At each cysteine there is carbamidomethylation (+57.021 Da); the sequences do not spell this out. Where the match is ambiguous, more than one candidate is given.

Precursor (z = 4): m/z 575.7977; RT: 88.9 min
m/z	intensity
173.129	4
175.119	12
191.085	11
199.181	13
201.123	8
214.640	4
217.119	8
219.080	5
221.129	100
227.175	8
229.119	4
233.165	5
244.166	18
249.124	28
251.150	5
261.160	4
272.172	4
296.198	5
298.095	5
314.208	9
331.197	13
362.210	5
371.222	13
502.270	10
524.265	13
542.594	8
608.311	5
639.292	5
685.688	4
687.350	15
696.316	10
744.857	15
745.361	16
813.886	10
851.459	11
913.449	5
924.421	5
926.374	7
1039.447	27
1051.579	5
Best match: TFLLSLHDGTPDFDAIERPR (confident)
Modified residues: none
Monoisotopic mass: 2299.1597 Da
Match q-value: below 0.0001
From protein: Nucleotidyl transferase AbiEii/AbiGii toxin family protein (Pden_1964, A1B3G2)
Location: 249-268
Fragment annotation: {"221.129": "a2", "249.124": "b2", "745.361": "y13²⁺ 13C", "687.350": "y12²⁺", "744.857": "y13²⁺", "199.181": "LL-CO internal", "371.222": "y6²⁺", "175.119": "y1", "502.270": "y8²⁺", "314.208": "LLS internal", "542.594": "y14³⁺", "227.175": "LL internal", "201.123": "LS internal", "296.198": "LLS-H2O internal", "362.210": "b3", "251.150": "LH internal", "233.165": "FL-CO internal", "913.449": "y16²⁺", "608.311": "y10²⁺", "272.172": "y2", "214.640": "y3²⁺", "261.160": "FL internal", "173.129": "LS-CO internal"}

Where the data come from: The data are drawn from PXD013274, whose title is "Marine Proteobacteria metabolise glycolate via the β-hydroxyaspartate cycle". Source species: Paracoccus denitrificans PD1222. Recorded for this sample: strain: PD1222; material: cells; time: mid-exponential phase; extract: SDS lysate, tryptic peptides (SP3). The proteins had been digested by trypsin. Data were collected on Q Exactive.